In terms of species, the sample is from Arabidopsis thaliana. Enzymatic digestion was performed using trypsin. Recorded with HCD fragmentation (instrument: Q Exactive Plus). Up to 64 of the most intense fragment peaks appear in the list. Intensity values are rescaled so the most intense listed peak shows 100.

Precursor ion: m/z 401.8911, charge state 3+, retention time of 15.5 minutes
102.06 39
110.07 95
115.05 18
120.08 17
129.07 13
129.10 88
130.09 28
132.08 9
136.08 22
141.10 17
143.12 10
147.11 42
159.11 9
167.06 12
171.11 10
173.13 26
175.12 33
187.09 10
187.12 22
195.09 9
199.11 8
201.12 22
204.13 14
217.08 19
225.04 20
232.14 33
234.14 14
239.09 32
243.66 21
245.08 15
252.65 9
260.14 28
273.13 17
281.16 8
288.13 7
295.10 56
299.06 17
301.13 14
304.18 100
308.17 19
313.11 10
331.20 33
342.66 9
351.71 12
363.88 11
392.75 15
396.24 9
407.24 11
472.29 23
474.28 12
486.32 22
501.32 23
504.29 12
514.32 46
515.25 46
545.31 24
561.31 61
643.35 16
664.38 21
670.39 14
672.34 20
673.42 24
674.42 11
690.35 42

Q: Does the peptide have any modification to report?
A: Yes, the peptide bears a diglycine remnant of ubiquitin on K7.

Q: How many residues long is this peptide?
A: 9 residues.

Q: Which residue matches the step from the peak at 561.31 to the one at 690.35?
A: The two peaks differ by 129.04; this matches glutamate (E), residue mass 129.04.

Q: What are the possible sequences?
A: RFPIESK(gg)GR
P(correct): 99%

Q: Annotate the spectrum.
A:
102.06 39 imm E
110.07 95 ?
115.05 18 ?
120.08 17 imm F
129.07 13 ?
129.10 88 ?
130.09 28 ?
132.08 9 ?
136.08 22 ?
141.10 17 ?
143.12 10 ?
147.11 42 ?
159.11 9 ?
167.06 12 ?
171.11 10 ?
173.13 26 ?
175.12 33 y1
187.09 10 ?
187.12 22 ?
195.09 9 ?
199.11 8 ?
201.12 22 b3++
204.13 14 ?
217.08 19 ?
225.04 20 ?
232.14 33 y2
234.14 14 ?
239.09 32 ?
243.66 21 ?
245.08 15 ?
252.65 9 ?
260.14 28 ?
273.13 17 ?
281.16 8 y4++
288.13 7 ?
295.10 56 ?
299.06 17 ?
301.13 14 ?
304.18 100 b2
308.17 19 ?
313.11 10 ?
331.20 33 ?
342.66 9 ?
351.71 12 ?
363.88 11 ?
392.75 15 ?
396.24 9 ?
407.24 11 ?
472.29 23 ?
474.28 12 y3
486.32 22 ?
501.32 23 ?
504.29 12 ?
514.32 46 ?
515.25 46 ?
545.31 24 ?
561.31 61 y4
643.35 16 b5
664.38 21 ?
670.39 14 ?
672.34 20 y5-H2O
673.42 24 ?
674.42 11 ?
690.35 42 y5

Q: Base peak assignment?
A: m/z 304.18 is b2: the first 2 residues (RF), charge 1+.

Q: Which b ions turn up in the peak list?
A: b2, b3 and b5.

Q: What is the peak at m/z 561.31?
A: m/z 561.31 = y4; the last 4 residues (SKGR), charge 1+.